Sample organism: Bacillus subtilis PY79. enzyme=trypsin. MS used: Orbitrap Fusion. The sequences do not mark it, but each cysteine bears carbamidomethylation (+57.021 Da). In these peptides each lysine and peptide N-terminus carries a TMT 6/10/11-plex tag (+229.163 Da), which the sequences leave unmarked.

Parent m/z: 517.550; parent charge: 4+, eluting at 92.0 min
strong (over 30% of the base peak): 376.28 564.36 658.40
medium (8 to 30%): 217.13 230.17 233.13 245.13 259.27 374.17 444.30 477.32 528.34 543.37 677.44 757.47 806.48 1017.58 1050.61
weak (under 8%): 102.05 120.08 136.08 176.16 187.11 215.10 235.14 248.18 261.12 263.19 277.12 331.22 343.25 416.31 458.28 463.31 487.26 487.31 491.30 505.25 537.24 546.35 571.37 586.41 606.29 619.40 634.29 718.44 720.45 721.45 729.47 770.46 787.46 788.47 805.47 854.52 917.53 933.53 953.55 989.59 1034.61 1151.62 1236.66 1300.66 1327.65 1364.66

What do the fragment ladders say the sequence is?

The precursor appears at m/z 517.550 with charge 4+; its neutral mass is 2066.171 Da.

Beginning at water plus a proton (19.018), read the y ions from the C-terminus:
y1 376.28: +357.26 = K(+229.16)
y2 477.32: +101.04 = T
y3 564.36: +87.04 = S
y4 677.44: +113.08 = L/I
y5 806.48: +129.04 = E
y6 953.55: +147.07 = F
y7 1050.61: +97.06 = P
MH+ - last y ion: 1016.57 = a stretch that the mass alone does not identify

b series, read from the N-terminus, starting from a proton (1.007):
b1 331.22: +330.21 = T with the terminal +229.16
b2 444.30: +113.08 = L/I
b3 543.37: +99.07 = V
b4 658.40: +115.03 = D
b5 757.47: +99.07 = V
b6 854.52: +97.05 = P
b7 1017.58: +163.06 = Y

Match = TLVDVPYPFEISTK, mass (calc.) = 2066.171 Da. Caveat: nothing in these steps tells L from I.

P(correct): 0.99
Interpreted peaks: 102.05 is E immonium | 120.08 is F immonium | 136.08 is Y immonium | 187.11 is internal VD-28 | 215.10 is internal VD | 217.13 is internal PF-28 | 230.17 is tag ion | 233.13 is internal PY-28 | 245.13 is internal PF | 261.12 is internal PY | 277.12 is internal FE | 331.22 is b1 | 374.17 is internal PFE | 376.28 is y1 | 416.31 is a2 | 444.30 is b2 | 477.32 is y2 | 487.26 is internal PFEI | 505.25 is internal PYPF | 537.24 is internal YPFE | 543.37 is b3 | 546.35 is y3-18 | 564.36 is y3 | 634.29 is internal PYPFE | 658.40 is b4 | 677.44 is y4 | 729.47 is a5 | 757.47 is b5 | 788.47 is y5-18 | 806.48 is y5 | 854.52 is b6 | 953.55 is y6 | 989.59 is a7 | 1017.58 is b7 | 1050.61 is y7